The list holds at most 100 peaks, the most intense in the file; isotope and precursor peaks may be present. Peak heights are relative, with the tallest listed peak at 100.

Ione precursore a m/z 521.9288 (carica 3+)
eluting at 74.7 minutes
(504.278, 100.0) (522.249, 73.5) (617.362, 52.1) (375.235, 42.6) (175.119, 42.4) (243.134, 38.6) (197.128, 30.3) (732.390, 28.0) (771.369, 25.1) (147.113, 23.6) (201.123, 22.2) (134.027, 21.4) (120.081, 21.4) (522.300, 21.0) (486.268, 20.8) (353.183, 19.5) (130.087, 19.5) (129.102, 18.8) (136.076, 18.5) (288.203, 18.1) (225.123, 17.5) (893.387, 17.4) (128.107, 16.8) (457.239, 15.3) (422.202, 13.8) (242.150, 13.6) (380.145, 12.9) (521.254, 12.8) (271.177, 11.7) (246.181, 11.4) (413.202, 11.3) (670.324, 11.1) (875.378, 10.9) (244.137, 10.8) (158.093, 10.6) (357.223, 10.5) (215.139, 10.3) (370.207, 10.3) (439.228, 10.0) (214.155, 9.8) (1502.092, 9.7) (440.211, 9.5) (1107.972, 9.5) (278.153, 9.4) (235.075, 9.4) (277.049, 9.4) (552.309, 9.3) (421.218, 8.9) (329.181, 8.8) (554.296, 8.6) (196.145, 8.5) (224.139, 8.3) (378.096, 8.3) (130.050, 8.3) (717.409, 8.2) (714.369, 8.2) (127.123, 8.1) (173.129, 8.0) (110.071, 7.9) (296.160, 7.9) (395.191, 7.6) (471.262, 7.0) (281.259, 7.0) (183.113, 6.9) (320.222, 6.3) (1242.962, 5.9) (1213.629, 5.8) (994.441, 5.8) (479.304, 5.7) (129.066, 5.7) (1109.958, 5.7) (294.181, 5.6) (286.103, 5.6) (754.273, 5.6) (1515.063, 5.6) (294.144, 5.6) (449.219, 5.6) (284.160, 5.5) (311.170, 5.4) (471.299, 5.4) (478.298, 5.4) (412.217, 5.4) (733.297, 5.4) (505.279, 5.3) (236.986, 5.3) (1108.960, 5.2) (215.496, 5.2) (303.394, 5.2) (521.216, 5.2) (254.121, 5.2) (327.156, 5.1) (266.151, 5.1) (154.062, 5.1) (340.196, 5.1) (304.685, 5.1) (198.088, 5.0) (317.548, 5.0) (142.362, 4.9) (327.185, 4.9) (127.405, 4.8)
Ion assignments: 158.093 -> y1-17, 175.119 -> y1, 214.155 -> a2, 224.139 -> b2-18, 225.123 -> b2-17, 242.150 -> b2, 271.177 -> y2-17, 288.203 -> y2, 311.170 -> int LQS-18, 329.181 -> int LQS, 353.183 -> b3-17, 357.223 -> y3-18, 370.207 -> b3, 375.235 -> y3, 439.228 -> b4-18, 440.211 -> b4-17, 457.239 -> b4, 486.268 -> y4-18, 504.278 -> y4, 505.279 -> y4 13C, 552.309 -> b5-18, 617.362 -> y5, 732.390 -> y6
Sequence: QLQSLTC[Carbamidomethyl]DLESLR via the M+1 peak, highly likely, 85%
Modified residues: carbamidomethylation on C7
Theoretical neutral mass: 1561.7770 Da
Share of listed intensity explained: 37%
Species: Homo sapiens
Observed mass: 1562.765 Da (M+1 peak)

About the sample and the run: Derived from Homo sapiens. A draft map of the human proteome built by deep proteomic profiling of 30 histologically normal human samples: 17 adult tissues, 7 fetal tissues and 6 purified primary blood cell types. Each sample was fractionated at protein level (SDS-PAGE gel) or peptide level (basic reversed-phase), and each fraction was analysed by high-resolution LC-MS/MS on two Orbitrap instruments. Experimental condition: clinical group: histologically normal; time: adult; material: spinal cord; extract: SDS-PAGE gel protein fractionation; method: gel fractionation, LTQ Orbitrap Elite; fraction: 15. Peptides were generated by digestion with trypsin. Dissociation method: HCD.